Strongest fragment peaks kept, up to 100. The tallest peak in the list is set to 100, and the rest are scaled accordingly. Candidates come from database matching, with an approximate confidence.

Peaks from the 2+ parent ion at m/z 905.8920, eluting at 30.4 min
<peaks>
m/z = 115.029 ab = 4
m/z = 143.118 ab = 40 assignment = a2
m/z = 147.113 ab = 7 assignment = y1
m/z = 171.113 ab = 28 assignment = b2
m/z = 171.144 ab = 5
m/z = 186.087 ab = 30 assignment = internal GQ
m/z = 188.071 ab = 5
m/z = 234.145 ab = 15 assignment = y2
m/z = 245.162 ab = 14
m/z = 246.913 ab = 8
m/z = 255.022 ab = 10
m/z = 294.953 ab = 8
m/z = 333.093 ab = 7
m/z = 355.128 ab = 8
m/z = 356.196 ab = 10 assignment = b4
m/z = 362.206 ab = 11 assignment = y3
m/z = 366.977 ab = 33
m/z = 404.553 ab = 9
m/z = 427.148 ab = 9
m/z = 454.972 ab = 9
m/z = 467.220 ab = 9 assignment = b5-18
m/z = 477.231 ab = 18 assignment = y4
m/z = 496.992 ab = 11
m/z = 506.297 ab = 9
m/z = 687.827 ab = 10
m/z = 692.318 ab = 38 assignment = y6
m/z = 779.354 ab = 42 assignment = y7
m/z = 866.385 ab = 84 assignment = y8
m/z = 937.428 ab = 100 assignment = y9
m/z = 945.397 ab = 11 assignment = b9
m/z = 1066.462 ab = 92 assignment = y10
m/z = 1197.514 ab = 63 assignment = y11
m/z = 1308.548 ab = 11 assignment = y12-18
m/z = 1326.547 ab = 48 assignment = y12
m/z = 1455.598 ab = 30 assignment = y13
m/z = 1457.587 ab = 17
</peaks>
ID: GIGQEEMEASSSQDQSK (prob. 99%)
Chemical formula: C70H115N21O33S
Calculated mass: 1809.7687 Da
Mass error: +0.4 ppm
Cleavages seen: 13 of 16
Protein match: 182 kDa tankyrase-1-binding protein (TNKS1BP1, Q9C0C2)
Neutral mass: 1809.769 Da
Order not shown by the fragments: G1-I2, G3-Q4, S12-Q13

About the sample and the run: The sample originates from Homo sapiens. Fragment ions were generated by HCD.